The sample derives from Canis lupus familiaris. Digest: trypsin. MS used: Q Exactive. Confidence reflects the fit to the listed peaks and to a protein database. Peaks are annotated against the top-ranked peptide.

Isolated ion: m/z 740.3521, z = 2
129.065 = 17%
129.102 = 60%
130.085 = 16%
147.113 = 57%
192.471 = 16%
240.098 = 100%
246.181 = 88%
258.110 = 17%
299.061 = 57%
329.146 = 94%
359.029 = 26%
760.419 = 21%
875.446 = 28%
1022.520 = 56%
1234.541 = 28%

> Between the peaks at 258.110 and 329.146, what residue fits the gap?
The peaks are 71.036 apart, matching alanine (A) with residue mass 71.037.

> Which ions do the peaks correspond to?
129.102 = y1-H2O | 130.085 = y1-NH3 | 147.113 = y1 | 240.098 = b2-H2O | 246.181 = y2 | 258.110 = b2 | 329.146 = b3 | 760.419 = y7 | 875.446 = y8 | 1022.520 = y9

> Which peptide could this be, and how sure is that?
(ac)-SQAEFDKAAEDVK
Match confidence: 0.99

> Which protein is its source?
Acyl-CoA-binding protein (DBI, Q9TQX6), residues 2 to 14; number of other genes with the same peptide: 1.